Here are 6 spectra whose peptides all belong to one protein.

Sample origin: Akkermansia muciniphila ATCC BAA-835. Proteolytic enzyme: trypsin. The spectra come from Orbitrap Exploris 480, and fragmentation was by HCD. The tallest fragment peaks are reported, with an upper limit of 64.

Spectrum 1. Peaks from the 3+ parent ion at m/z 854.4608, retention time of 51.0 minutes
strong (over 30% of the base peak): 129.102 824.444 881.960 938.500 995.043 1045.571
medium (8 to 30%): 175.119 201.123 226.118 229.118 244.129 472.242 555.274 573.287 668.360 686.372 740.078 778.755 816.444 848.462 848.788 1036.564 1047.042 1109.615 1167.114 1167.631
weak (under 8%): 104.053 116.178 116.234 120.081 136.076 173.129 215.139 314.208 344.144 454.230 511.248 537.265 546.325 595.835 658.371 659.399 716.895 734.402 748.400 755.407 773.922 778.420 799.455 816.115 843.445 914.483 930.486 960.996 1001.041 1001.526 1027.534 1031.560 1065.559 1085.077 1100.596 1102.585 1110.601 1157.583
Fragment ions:
175.119 y1
595.835 y10 2+
716.895 y12 2+
773.922 y13 2+
824.444 y14 2+
881.960 y15 2+
938.500 y16 2+
995.043 y17 2+
1045.571 y18 2+
1109.615 y19 2+
740.078 y19 3+
778.420 y20 3+
816.115 y21 3+
229.118 b2
344.144 b3
472.242 b4
573.287 b5
686.372 b6
799.455 b7
914.483 b8
1031.560 y8-NH3
1036.564 y18-H2O 2+
454.230 b4-H2O
555.274 b5-H2O
668.360 b6-H2O
201.123 a2
848.462 parent-H2O 3+
848.788 parent-NH3 3+
215.139 internal-TI
244.129 internal-DK
136.076 Imm-Y
778.755 y20 3+ isotope
816.444 y21 3+ isotope
Peptide candidates:
#1 DLDKTILDTNLEAAYEIARQLR (0.99)

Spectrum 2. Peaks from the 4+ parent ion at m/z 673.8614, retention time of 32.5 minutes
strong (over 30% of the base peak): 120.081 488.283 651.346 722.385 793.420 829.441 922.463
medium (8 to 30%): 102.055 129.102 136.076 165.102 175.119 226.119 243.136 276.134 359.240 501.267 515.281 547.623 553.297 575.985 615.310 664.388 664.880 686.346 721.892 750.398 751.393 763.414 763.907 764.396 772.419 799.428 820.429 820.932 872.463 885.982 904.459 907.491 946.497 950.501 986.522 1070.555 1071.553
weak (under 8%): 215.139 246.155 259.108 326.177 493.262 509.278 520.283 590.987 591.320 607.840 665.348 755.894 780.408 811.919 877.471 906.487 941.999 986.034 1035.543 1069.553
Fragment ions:
175.119 y1
246.155 y2
359.240 y3
488.283 y4
651.346 y5
326.177 y5 2+
722.385 y6
793.420 y7
922.463 y8
1035.543 y9
607.840 b11 2+
664.388 b12 2+
721.892 b13 2+
772.419 b14 2+
515.281 b14 3+
829.441 b15 2+
553.297 b15 3+
885.982 b16 2+
590.987 b16 3+
950.501 b17 2+
904.459 y8-H2O
226.119 b2-NH3
763.414 b14-H2O 2+
763.907 b14-NH3 2+
820.429 b15-H2O 2+
820.932 b15-NH3 2+
877.471 b16-NH3 2+
941.999 b17-NH3 2+
215.139 internal-TI
243.136 internal-LE
102.055 Imm-E
136.076 Imm-Y
591.320 b16 3+ isotope
Peptide candidates:
#1 NKGTKDLDKTILDTNLEAAYEIAR (0.98)

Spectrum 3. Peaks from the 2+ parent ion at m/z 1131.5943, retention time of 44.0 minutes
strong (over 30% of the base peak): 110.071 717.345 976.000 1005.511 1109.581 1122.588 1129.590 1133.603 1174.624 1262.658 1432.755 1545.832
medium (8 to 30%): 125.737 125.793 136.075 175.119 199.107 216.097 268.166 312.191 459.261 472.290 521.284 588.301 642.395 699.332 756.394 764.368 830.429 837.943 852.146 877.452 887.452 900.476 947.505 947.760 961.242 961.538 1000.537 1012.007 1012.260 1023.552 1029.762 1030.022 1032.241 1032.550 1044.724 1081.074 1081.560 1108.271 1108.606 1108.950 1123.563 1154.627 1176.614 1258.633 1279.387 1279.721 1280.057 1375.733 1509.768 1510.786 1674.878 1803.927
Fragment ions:
175.119 y1
521.284 y4
764.368 y6
877.452 y7
1005.511 y8
1133.603 y9
1262.658 y10
1375.733 y11
1432.755 y12
1545.832 y13
1674.878 y14
837.943 y14 2+
1803.927 y15
976.000 y16 2+
1032.550 y17 2+
1081.074 y18 2+
199.107 b2
312.191 b3
459.261 b4
588.301 b5
717.345 b6
830.429 b7
887.452 b8
1000.537 b9
699.332 b6-H2O
1122.588 parent-H2O 2+
Peptide candidates:
#1 TPIFEELGIEKQINEAFQR (0.99)

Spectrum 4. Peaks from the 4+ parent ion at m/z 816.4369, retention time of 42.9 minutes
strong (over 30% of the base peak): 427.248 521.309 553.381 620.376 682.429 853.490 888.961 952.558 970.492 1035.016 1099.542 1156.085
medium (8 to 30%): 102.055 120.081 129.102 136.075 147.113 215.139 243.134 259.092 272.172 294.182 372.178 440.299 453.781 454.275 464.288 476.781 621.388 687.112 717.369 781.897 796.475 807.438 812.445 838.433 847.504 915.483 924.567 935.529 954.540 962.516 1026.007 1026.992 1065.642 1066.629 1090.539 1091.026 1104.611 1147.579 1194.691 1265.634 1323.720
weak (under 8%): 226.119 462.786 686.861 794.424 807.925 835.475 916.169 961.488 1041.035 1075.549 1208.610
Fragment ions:
147.113 y1
294.182 y2
464.288 y4
521.309 y5
620.376 y6
847.504 y8
962.516 y9
717.369 y13 2+
781.897 y14 2+
838.433 y15 2+
888.961 y16 2+
970.492 y17 2+
1035.016 y18 2+
1099.542 y19 2+
1156.085 y20 2+
440.299 b4
553.381 b5
682.429 b6
796.475 b7
853.490 b8
427.248 b8 2+
952.558 b9
476.781 b9 2+
1065.642 b10
1194.691 b11
1323.720 b12
794.424 b14 2+
915.483 b16 2+
1208.610 b21 2+
1265.634 b22 2+
129.102 y1-H2O
961.488 y17-H2O 2+
1026.007 y18-H2O 2+
1090.539 y19-H2O 2+
1091.026 y19-NH3 2+
1147.579 y20-NH3 2+
120.081 b2-NH3 2+
835.475 b8-H2O
935.529 b9-NH3
924.567 a9
215.139 internal-TI
243.134 internal-LE
259.092 internal-EE
372.178 internal-LEE
102.055 Imm-E
136.075 Imm-Y
Peptide candidates:
#1 RVALLENGVLEEYTIEREGEDNIVGGIFK (0.90)

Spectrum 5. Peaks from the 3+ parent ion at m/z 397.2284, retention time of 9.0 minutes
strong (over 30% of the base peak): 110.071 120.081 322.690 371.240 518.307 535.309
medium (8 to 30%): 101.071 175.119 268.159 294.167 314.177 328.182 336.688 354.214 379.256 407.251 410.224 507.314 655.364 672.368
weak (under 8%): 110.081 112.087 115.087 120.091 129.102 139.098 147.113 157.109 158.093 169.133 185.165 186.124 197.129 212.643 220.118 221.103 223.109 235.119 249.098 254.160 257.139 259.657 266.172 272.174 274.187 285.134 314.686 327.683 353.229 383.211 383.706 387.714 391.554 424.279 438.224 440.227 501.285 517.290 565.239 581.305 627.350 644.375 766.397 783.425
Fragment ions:
175.119 y1
274.187 y2
371.240 y3
186.124 y3 2+
518.307 y4
259.657 y4 2+
655.364 y5
783.425 y6
517.290 y8 2+
294.167 b2
407.251 b3
535.309 b4
268.159 b4 2+
672.368 b5
336.688 b5 2+
410.224 b6 2+
157.109 y1-H2O
158.093 y1-NH3
353.229 y3-H2O
354.214 y3-NH3
501.285 y4-NH3
766.397 y6-NH3
383.706 y6-NH3 2+
327.683 b5-H2O 2+
266.172 a2
379.256 a3
507.314 a4
644.375 a5
391.554 parent-NH3 3+
169.133 internal-PV-CO
197.129 internal-PV
257.139 internal-HF-CO
285.134 internal-HF
101.071 Imm-Q
110.071 Imm-H
112.087 Imm-R-NH3
120.081 Imm-F
Peptide candidates:
#1 RHIQHFPVR (0.99)

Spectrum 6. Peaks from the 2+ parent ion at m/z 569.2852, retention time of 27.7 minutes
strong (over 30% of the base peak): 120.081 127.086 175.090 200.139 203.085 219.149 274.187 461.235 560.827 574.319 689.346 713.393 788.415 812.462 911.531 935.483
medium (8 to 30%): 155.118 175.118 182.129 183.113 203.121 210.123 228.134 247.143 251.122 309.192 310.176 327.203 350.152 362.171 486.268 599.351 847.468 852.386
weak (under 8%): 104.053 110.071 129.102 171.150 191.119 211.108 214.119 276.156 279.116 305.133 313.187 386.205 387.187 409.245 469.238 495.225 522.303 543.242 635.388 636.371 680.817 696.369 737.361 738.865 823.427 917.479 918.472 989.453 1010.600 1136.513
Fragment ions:
276.156 y2
461.235 y4
574.319 y5
689.346 y6
788.415 y7
935.483 y8
203.085 b2
350.152 b3
129.102 y1-H2O
386.205 y3-H2O
387.187 y3-NH3
917.479 y8-H2O
175.090 a2
219.149 internal-FV-CO
247.143 internal-FV
251.122 internal-MF-CO
279.116 internal-MF
362.171 internal-FVD
104.053 Imm-M
120.081 Imm-F
Peptide candidates:
#1 AMFVDIGQEK (0.99)

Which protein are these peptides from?
Ribonuclease G (Amuc_0541, B2UP09).

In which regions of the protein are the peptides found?
RVALLENGVLEEYTIEREGEDNIVGGIFK (16-44), AMFVDIGQEK (56-65), RHIQHFPVR (267-275), TPIFEELGIEKQINEAFQR (276-294), NKGTKDLDKTILDTNLEAAYEIAR (322-345), DLDKTILDTNLEAAYEIARQLR (327-348).

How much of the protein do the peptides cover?
Covered residues: 94/515 (18%).